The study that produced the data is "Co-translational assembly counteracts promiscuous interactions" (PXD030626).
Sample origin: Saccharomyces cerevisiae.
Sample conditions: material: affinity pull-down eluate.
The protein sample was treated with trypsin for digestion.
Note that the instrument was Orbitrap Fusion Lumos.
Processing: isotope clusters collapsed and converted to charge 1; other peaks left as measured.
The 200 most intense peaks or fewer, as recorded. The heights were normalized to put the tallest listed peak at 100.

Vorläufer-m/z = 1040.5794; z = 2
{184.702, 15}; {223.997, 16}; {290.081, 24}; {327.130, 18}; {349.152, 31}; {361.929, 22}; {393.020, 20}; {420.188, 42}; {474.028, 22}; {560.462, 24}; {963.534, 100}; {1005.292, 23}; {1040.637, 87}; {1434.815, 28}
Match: SFNAILGTLTVPIMFNTLK
How sure: 0.60
Also possible: anything else (0.40)
Precursor neutral mass: 2079.144 Da
Identified fragments: 963.534 y8, 420.188 b4, 349.152 b3, 1434.815 y13